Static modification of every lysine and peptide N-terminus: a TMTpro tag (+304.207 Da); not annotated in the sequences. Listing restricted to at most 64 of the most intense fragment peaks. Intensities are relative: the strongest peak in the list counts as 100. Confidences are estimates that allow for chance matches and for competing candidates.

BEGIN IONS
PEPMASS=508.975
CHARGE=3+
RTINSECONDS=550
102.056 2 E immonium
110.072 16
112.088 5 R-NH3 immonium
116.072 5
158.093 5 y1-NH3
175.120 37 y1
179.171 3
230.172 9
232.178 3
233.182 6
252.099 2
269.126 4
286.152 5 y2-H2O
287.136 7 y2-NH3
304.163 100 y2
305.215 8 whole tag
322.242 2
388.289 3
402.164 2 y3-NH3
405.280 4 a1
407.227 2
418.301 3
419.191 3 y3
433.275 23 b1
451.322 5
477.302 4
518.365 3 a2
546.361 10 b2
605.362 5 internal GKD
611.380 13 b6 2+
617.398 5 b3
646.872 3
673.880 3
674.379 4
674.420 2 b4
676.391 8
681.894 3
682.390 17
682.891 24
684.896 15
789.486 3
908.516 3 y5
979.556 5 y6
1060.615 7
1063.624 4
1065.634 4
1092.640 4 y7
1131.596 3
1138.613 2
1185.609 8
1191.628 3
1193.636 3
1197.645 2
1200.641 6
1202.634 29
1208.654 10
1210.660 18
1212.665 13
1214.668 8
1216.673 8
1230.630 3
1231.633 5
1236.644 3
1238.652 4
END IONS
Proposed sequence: QIAGKDER (99%)
Mods: only the fixed ones
Molecular formula: C53[13C]14H115N15[15N]4O20
Theoretical neutral mass: 1523.8917 Da
Intensity explained: 46%
Cleavages seen: 7 of 7
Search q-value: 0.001
From protein: Collagen alpha-5(VI) chain (Col6a5, A6H584)
Residues: 620-627
Organism: Mus musculus
Precursor neutral mass: 1523.903 Da
Stretches of unproven order: none

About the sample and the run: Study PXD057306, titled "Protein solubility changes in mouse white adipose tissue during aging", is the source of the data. Species of origin: Mus musculus. The sample: run type: fraction series; material: white adipose tissue; fraction: basic pH reverse phase fraction 26. The proteins were cleaved with trypsin. Which instrument and fragmentation? Q Exactive HF and HCD.